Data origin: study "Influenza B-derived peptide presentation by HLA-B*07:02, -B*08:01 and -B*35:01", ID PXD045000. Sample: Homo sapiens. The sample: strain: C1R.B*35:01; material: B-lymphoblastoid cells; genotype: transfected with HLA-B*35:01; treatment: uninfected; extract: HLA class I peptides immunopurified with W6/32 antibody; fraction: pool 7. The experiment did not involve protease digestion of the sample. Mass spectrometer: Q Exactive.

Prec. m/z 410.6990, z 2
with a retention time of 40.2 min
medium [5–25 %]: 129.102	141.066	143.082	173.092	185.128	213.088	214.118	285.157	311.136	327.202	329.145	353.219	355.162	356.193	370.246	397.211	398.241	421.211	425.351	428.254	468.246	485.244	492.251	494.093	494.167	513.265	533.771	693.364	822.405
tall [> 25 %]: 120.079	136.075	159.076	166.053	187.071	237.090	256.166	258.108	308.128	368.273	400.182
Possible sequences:
1. DAAAALAAM[Oxidation] (99%)
PTMs: oxidation on M9; Molecular formula: C33H57N9O13S; Bonds covered: 7 of 8; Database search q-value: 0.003; From protein: Nucleolysin TIAR (TIAL1, Q01085); Organism: Homo sapiens; Neutral mass: 819.383 Da; Order not fixed by the main ion series: D1-A2
Peaks accounted for: 166.053 [y1]; 187.071 [b2]; 159.076 [a2]; 237.090 [y2]; 258.108 [b3]; 400.182 [b5]; 256.166 [int(AAL)]; 308.128 [y3]; 327.202 [int(AAAL)]; 285.157 [int(AAAA)]; 329.145 [b4]; 214.118 [int(AAA)]; 173.092 [y2-CH4SO]; 421.211 [y4]; 185.128 [int(AL)]; 143.082 [int(AA)]; 513.265 [b6]; 311.136 [b4-H2O]; 492.251 [y5]